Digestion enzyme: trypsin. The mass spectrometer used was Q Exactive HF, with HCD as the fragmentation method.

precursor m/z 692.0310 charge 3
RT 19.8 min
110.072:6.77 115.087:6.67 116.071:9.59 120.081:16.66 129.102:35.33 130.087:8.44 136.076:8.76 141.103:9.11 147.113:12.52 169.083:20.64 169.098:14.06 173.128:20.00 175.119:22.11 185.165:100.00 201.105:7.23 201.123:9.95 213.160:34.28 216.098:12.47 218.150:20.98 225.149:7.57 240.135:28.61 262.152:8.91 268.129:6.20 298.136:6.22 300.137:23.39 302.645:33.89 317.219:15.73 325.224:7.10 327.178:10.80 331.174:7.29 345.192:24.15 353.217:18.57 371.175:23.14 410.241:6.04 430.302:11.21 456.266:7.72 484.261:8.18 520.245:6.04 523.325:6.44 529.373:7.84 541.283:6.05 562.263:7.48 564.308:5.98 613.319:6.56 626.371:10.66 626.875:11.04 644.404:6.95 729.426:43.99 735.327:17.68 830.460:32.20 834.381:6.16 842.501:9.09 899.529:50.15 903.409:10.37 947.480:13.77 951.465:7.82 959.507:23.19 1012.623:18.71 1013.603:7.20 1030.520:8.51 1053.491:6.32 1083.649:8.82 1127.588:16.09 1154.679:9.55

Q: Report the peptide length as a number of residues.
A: 19 residues in total.

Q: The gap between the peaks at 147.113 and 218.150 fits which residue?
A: Observed 71.037, residue mass 71.037, matched to alanine (A).

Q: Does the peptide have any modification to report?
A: No, none.

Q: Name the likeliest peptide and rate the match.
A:
1. LVSQKFEDPAEGEDVLVAK (0.99)

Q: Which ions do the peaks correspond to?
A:
147.113 → y1 +K
218.150 → y2 +A
317.219 → y3 +V
430.302 → y4 +L
529.373 → y5 +V
644.404 → y6 +D
830.460 → y8 +GE
959.507 → y9 +E
1127.588 → y11 +PA
564.308 → y11 2+
213.160 → b2 +LV
947.480 → b8
129.102 → y1-H2O
130.087 → y1-NH3
201.123 → y2-NH3
410.241 → b4-H2O
185.165 → a2
520.245 → internal KFED
120.081 → immonium F

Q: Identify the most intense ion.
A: What appears at m/z 185.165 is a2, namely the first 2 residues (LV), charge 1+, minus CO.

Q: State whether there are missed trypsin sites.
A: 1, located after K5.

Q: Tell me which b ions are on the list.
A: b2 and b8.